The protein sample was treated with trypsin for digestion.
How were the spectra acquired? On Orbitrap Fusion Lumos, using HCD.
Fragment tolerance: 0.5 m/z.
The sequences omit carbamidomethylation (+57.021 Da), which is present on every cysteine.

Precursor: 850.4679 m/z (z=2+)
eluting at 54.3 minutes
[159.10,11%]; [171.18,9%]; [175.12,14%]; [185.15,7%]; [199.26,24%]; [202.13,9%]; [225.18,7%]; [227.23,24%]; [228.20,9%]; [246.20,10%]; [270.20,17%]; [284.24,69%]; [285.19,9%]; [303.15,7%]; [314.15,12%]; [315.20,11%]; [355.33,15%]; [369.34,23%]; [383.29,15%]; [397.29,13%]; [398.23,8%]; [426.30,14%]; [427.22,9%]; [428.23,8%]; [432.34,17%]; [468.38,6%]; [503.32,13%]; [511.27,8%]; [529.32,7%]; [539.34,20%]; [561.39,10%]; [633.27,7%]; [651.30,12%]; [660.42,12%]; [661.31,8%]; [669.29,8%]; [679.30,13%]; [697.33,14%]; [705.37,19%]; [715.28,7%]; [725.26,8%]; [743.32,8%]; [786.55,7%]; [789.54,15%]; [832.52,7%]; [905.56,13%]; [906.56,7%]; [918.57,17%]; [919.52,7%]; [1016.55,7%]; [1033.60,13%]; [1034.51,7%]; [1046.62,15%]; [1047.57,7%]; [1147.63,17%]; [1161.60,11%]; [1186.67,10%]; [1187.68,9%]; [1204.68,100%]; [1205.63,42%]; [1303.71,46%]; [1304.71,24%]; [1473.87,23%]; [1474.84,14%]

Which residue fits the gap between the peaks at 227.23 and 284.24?
The residue mass of glycine (G) is 57.02, which matches the gap of 57.01.

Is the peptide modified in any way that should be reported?
The answer is no.

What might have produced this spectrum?
#1 ILGLVGTQEEVESVAR, probability 0.99

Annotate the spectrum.
- 175.12: y1
- 199.26: a2
- 227.23: b2
- 246.20: y2
- 284.24: b3
- 369.34: a4
- 397.29: b4
- 432.34: y4
- 468.38: a5
- 561.39: y5
- 660.42: y6
- 789.54: y7
- 918.57: y8
- 919.52: y8 M+1
- 1046.62: y9
- 1047.57: y9 M+1
- 1147.63: y10
- 1186.67: y11-H2O
- 1204.68: y11
- 1205.63: y11 M+1
- 1303.71: y12
- 1304.71: y12 M+1
- 1473.87: y14
- 1474.84: y14 M+1

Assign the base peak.
m/z 1204.68 is labelled y11, which refers to the last 11 residues (GTQEEVESVAR), charge 1+.

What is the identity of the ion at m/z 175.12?
For m/z 175.12, the assignment is y1: the last residue (R), charge 1+.

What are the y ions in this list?
y1, y2, y4, y5, y6, y7, y8, y9, y10, y11, y12 and y14.

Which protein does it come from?
Electon transport protein SCO1/SCO2, putative (Tb09.160.1140, Q38FS2), residues 202 to 217.